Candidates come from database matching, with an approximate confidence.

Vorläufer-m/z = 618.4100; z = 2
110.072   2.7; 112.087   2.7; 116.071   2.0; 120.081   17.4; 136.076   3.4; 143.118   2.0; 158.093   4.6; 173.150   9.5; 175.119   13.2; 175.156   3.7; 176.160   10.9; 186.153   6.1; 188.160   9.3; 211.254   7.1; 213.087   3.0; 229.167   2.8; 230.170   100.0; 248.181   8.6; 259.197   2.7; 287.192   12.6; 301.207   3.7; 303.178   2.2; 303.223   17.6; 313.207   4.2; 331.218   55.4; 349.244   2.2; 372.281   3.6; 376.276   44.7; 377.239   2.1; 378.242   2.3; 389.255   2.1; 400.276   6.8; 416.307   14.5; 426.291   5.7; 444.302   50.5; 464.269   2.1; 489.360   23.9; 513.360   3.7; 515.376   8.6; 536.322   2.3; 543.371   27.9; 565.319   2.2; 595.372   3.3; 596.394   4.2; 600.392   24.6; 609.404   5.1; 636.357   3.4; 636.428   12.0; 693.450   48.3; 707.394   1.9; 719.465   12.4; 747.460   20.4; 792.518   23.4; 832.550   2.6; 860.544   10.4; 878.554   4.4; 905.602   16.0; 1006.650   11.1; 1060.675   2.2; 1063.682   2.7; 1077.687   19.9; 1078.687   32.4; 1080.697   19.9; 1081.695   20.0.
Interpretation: [TMT6plex]-TLVGFLK[TMT6plex]
Confidence in the match: confident
PTMs: a TMT 6/10/11-plex tag on the N-terminus and a TMT 6/10/11-plex tag on K7
Elemental formula: C54[13C]8H104N10[15N]2O13
Mass error: -0.0 ppm
Matched intensity: 67%
Backbone bonds with an ion: 6 of 6
Organism: Synechococcus elongatus
Measured neutral mass: 1234.805 Da
Stretches of unproven order: none
Peaks accounted for: 376.276 = y1+, 489.360 = y2+, 636.428 = y3+, 693.450 = y4+, 792.518 = y5+, 905.602 = y6+, 331.218 = b1+, 444.302 = b2+, 543.371 = b3+, 600.392 = b4+, 747.460 = b5+, 860.544 = b6+, 426.291 = b2-H2O+, 303.223 = a1+, 416.307 = a2+, 515.376 = a3+, 719.465 = a5+, 832.550 = a6+, 609.404 = parent-H2O++, 120.081 = immonium F, 230.170 = tag ion

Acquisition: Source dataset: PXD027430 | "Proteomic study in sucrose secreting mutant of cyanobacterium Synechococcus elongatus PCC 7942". The material is from Synechococcus elongatus PCC 7942 = FACHB-805. The sample: strain: PCC 7942. Enzyme: trypsin. MS/MS acquired on Q Exactive HF.